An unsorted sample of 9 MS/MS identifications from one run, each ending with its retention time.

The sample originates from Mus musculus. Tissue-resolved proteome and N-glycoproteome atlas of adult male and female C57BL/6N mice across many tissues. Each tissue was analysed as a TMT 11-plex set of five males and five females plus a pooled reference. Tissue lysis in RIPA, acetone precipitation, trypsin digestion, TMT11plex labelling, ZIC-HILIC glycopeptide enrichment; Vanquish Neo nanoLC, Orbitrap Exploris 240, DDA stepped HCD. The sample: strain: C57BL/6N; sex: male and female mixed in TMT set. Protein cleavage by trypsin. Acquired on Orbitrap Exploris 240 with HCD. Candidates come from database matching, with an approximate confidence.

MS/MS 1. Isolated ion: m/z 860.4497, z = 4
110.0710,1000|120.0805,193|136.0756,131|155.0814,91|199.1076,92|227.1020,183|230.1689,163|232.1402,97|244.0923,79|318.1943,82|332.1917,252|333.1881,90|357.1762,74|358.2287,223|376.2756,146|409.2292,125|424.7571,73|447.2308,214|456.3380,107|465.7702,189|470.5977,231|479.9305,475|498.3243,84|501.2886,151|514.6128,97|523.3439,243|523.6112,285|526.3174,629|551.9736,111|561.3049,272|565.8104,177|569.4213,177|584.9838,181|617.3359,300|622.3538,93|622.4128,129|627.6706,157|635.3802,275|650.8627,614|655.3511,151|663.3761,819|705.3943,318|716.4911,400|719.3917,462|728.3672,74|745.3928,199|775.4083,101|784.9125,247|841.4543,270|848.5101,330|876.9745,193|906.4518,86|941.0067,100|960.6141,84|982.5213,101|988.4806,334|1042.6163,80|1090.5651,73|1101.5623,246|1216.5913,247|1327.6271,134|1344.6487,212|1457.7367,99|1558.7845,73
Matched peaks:
232.1402  y2
333.1881  y3
447.2308  y4
617.3359  y6
745.3928  y7
988.4806  y9
1101.5623  y10
1216.5913  y11
1344.6487  y12
1457.7367  y13
1558.7845  y14
358.2287  b2
526.3174  b4
663.3761  b5
332.1917  b5^2
409.2292  b7^2
465.7702  b8^2
501.2886  b9^2
565.8104  b10^2
622.3538  b11^2
650.8627  b12^2
719.3917  b13^2
479.9305  b13^3
784.9125  b14^2
523.6112  b14^3
841.4543  b15^2
561.3049  b15^3
876.9745  b16^2
584.9838  b16^3
941.0067  b17^2
627.6706  b17^3
728.3672  y7-17
1327.6271  y12-17
982.5213  b18-18^2
498.3243  a4
635.3802  a5
155.0814  internal PG
244.0923  internal QD
357.1762  internal LQD
110.0710  imm. H
230.1689  tag ion
Peptide matches:
* [TMT6plex]-GAPAHPGLAELGHMLAQTLQDLENQGINTGR (prob. 99%)
RT: 89.6 min

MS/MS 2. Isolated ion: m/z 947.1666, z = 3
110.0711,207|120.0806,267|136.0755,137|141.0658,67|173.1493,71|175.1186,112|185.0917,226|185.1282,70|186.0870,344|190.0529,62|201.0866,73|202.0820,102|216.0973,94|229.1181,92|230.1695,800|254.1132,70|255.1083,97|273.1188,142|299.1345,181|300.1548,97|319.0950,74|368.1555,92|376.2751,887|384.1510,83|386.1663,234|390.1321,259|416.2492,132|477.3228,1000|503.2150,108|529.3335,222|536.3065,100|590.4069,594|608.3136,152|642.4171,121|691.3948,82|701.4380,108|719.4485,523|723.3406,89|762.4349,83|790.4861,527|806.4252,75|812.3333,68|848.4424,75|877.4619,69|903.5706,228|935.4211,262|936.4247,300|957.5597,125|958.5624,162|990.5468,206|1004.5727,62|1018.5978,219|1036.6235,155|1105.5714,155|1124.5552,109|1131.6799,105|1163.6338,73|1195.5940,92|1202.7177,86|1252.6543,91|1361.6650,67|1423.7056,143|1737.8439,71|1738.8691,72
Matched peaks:
376.2751  y1
477.3228  y2
590.4069  y3
719.4485  y4
790.4861  y5
903.5706  y6
1018.5978  y7
1131.6799  y8
1202.7177  y9
1004.5727  y14^2
1163.6338  y17^2
185.0917  b2
299.1345  b3
386.1663  b4
1361.6650  b11
701.4380  y4-18
368.1555  b4-18
185.1282  internal AL
186.0870  internal AN
201.0866  internal EA
202.0820  internal NS
216.0973  internal SQ
229.1181  internal LD
255.1083  internal ANS-18
273.1188  internal ANS
300.1548  internal ALD
691.3948  internal GK[TMT6plex]FE
120.0806  imm. F
230.1695  tag ion
Peptide matches:
* [Acetyl]-AANSQGNFDGK[TMT6plex]FEALDLAELTK[TMT6plex] (prob. 99%)
RT: 71.6 min

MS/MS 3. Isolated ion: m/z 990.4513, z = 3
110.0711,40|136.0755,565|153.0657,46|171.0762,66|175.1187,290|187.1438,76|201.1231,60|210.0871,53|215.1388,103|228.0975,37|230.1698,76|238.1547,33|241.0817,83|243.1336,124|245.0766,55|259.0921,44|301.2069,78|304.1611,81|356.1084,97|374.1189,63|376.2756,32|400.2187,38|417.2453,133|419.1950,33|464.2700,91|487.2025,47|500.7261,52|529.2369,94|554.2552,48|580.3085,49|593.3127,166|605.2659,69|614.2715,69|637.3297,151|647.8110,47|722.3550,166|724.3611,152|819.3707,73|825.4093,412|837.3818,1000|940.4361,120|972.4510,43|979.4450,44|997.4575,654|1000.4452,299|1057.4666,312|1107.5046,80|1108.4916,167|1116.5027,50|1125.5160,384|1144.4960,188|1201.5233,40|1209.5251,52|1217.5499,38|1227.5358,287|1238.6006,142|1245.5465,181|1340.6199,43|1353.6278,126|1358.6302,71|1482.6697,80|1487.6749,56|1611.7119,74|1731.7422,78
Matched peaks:
175.1187  y1
304.1611  y2
417.2453  y3
580.3085  y4
637.3297  y5
724.3611  y6
825.4093  y7
940.4361  y8
997.4575  y9
1125.5160  y10
1238.6006  y11
1353.6278  y12
1482.6697  y13
1611.7119  y14
301.2069  b1
464.2700  b2
593.3127  b3
722.3550  b4
837.3818  b5
1000.4452  b6
1057.4666  b7
1144.4960  b8
1245.5465  b9
1358.6302  b10
1487.6749  b11
1731.7422  b13
400.2187  y3-17
979.4450  y9-18
1107.5046  y10-18
1108.4916  y10-17
554.2552  y10-18^2
819.3707  b5-18
1227.5358  b9-18
1340.6199  b10-18
972.4510  a6
1116.5027  a8
1217.5499  a9
187.1438  internal TL-28
215.1388  internal TL
241.0817  internal EE-18
243.1336  internal LE
245.0766  internal ED
259.0921  internal EE
356.1084  internal EED-18
374.1189  internal EED
487.2025  internal LEED
136.0755  imm. Y
230.1698  tag ion
Peptide matches:
* [TMT6plex]-AYEEDYGSTLEEDIQGDTSGYLER (prob. 99%)
RT: 60.8 min

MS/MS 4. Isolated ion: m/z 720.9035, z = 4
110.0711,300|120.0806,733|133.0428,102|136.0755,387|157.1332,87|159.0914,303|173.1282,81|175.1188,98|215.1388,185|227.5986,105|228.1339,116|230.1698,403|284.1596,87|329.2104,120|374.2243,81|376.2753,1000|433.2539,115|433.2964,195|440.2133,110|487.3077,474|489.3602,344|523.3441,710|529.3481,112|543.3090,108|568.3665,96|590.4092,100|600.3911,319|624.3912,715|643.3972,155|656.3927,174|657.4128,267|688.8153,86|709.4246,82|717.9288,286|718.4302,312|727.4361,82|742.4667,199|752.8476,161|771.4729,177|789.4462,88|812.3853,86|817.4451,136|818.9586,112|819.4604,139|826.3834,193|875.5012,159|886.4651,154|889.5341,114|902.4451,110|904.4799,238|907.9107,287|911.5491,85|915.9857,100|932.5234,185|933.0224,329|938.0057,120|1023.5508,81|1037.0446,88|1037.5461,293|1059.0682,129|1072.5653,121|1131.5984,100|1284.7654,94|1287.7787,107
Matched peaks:
376.2753  y1
523.3441  y2
624.3912  y3
717.9288  y10^2
818.9586  y12^2
875.5012  y13^2
932.5234  y14^2
374.2243  b2
487.3077  b3
600.3911  b4
657.4128  b5
817.4451  b6
904.4799  b7
1131.5984  b9
915.9857  b15^2
1037.0446  b17^2
1072.5653  b18^2
886.4651  b7-18
789.4462  a6
215.1388  internal IT
228.1339  internal IN
120.0806  imm. F
133.0428  imm. C(cam)
230.1698  tag ion
718.4302  y10^2 M+1
819.4604  y12^2 M+1
933.0224  y14^2 M+1
Peptide matches:
* [TMT6plex]-GSLLGC[Carbamidomethyl]SINISDIRDLEAITFK[TMT6plex] (prob. 99%)
RT: 80.0 min

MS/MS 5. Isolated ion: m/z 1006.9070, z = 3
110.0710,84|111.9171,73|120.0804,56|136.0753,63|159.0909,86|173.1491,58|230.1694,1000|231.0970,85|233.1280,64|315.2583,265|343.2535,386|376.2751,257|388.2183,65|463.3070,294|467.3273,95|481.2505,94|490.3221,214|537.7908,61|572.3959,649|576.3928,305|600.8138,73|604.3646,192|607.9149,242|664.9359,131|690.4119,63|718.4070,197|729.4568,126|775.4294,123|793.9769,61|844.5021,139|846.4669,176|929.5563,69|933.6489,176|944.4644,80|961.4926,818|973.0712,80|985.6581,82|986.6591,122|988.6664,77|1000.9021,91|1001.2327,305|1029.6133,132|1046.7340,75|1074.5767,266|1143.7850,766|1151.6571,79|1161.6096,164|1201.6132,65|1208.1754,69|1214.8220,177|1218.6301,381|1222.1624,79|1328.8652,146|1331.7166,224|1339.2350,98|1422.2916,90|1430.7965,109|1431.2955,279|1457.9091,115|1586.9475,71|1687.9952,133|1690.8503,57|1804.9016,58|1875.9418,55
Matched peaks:
376.2751  y1
463.3070  y2
576.3928  y3
933.6489  y4
467.3273  y4^2
1046.7340  y5
1143.7850  y6
572.3959  y6^2
1214.8220  y7
607.9149  y7^2
1328.8652  y8
664.9359  y8^2
1457.9091  y9
729.4568  y9^2
1586.9475  y10
793.9769  y10^2
1687.9952  y11
844.5021  y11^2
929.5563  y13^2
973.0712  y14^2
1029.6133  y15^2
1208.1754  y19^2
343.2535  b1
490.3221  b2
604.3646  b3
718.4070  b4
775.4294  b5
846.4669  b6
961.4926  b7
1074.5767  b8
1161.6096  b9
1218.6301  b10
1331.7166  b11
1690.8503  b14
1804.9016  b15
1875.9418  b16
1222.1624  b19^2
944.4644  b7-17
1201.6132  b10-17
315.2583  a1
690.4119  a4
1000.9021  p-18^3
1001.2327  p-17^3
231.0970  internal TE
120.0804  imm. F
230.1694  tag ion
Peptide matches:
* [TMT6plex]-IFNNGADLSGITEENAPLK[TMT6plex]LSK[TMT6plex] (prob. 99%)
RT: 63.0 min

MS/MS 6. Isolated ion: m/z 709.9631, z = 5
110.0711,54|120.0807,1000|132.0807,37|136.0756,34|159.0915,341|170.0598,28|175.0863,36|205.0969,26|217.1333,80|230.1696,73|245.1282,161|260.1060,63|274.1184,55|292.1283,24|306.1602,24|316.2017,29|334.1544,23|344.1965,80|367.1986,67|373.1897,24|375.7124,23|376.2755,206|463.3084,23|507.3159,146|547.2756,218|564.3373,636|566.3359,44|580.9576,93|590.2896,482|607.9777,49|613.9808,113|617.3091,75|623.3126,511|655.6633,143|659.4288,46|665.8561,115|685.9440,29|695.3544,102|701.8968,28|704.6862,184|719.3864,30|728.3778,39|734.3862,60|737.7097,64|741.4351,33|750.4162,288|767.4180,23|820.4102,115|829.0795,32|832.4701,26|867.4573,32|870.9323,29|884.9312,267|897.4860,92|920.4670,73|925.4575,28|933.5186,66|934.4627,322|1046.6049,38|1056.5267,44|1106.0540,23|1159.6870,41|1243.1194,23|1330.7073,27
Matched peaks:
376.2755  y1
507.3159  y2
564.3373  y3
750.4162  y4
375.7124  y4^2
897.4860  y5
1330.7073  b10
665.8561  b10^2
734.3862  b11^2
820.4102  b13^2
547.2756  b13^3
884.9312  b14^2
590.2896  b14^3
934.4627  b15^2
623.3126  b15^3
655.6633  b16^3
1056.5267  b17^2
704.6862  b17^3
1106.0540  b18^2
737.7097  b18^3
367.1986  y4-17^2
925.4575  b15-18^2
205.0969  internal FG
217.1333  internal PF-28
245.1282  internal PF
274.1184  internal FGS-18
292.1283  internal FGS
306.1602  internal FW-28
334.1544  internal FW
344.1965  internal VPF
110.0711  imm. H
120.0807  imm. F
159.0915  imm. W
230.1696  tag ion
Peptide matches:
* [TMT6plex]-DVRPPHVNADHGDEVPFVFGSFFWGMK[TMT6plex] (prob. 99%)
RT: 76.8 min

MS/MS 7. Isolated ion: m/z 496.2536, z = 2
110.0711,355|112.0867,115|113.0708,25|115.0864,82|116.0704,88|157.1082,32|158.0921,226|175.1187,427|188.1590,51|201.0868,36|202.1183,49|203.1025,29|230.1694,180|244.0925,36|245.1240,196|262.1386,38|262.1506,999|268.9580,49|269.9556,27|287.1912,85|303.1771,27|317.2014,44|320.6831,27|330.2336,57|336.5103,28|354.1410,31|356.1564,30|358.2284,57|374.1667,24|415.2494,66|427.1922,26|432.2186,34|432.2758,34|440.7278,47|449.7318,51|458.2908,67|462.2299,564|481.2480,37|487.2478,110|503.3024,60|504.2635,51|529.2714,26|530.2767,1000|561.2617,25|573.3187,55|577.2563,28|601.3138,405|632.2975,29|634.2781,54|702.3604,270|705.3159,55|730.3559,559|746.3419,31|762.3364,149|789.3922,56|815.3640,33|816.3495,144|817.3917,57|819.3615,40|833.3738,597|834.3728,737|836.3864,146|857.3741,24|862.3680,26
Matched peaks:
175.1187  y1
262.1506  y2
462.2299  y4
577.2563  y5
634.2781  y6
705.3159  y7
287.1912  b1
358.2284  b2
415.2494  b3
530.2767  b4
601.3138  b5
730.3559  b6
817.3917  b7
157.1082  y1-18
158.0921  y1-17
245.1240  y2-17
374.1667  y3-17
330.2336  a2
573.3187  a5
702.3604  a6
789.3922  a7
487.2478  p-18^2
201.0868  internal AE
244.0925  internal AGD
112.0867  imm. R-17
230.1694  tag ion
Peptide matches:
* [TMT6plex]-GAGDAESR (prob. 99%)
RT: 9.0 min

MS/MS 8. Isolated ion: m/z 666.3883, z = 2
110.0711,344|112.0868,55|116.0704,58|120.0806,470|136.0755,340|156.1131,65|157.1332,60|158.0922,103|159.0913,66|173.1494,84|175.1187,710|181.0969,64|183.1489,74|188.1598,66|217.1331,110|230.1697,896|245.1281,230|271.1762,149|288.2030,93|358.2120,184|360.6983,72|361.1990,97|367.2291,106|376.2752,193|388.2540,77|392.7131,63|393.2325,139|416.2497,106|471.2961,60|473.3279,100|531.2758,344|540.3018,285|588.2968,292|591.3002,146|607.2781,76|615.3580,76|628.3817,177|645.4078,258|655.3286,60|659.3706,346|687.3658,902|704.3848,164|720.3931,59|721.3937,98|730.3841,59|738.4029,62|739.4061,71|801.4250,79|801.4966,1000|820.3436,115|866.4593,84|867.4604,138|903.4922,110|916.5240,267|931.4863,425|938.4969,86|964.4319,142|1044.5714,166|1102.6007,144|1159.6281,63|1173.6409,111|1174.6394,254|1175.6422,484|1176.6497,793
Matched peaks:
175.1187  y1
288.2030  y2
645.4078  y5
801.4966  y7
916.5240  y8
416.2497  b1
531.2758  b2
588.2968  b3
687.3658  b4
931.4863  b6
1044.5714  b7
158.0922  y1-17
271.1762  y2-17
628.3817  y5-17
388.2540  a1
659.3706  a4
903.4922  a6
217.1331  internal PF-28
245.1281  internal PF
358.2120  internal PFI
471.2961  internal PFIL
112.0868  imm. R-17
120.0806  imm. F
159.0913  imm. W
230.1697  tag ion
Peptide matches:
* [TMT6plex]-WDGVPFILR (prob. 99%)
RT: 70.3 min

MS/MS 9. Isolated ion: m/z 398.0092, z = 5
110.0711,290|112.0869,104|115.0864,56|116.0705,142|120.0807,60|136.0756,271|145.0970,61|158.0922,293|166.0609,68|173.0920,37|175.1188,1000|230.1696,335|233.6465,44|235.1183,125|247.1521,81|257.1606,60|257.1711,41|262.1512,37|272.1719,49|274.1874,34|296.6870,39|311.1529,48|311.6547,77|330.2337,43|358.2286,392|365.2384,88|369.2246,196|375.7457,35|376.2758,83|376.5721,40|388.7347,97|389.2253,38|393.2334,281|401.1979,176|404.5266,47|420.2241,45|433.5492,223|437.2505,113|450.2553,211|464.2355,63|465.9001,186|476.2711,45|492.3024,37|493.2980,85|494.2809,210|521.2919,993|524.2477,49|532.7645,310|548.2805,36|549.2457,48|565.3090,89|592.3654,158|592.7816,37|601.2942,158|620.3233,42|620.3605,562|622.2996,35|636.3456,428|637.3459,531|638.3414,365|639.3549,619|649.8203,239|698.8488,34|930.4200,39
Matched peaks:
116.0705  y1
272.1719  y2
369.2246  y3
464.2355  y8^2
532.7645  y9^2
601.2942  y10^2
401.1979  y10^3
649.8203  y11^2
433.5492  y11^3
465.9001  y12^3
393.2334  b1
494.2809  b2
524.2477  y9-17^2
592.7816  y10-17^2
476.2711  b2-18
365.2384  a1
110.0711  imm. H
112.0869  imm. R-17
136.0756  imm. Y
230.1696  tag ion
Peptide matches:
* [TMT6plex]-YTPPPHHSGREEPRP (prob. 99%)
RT: 17.3 min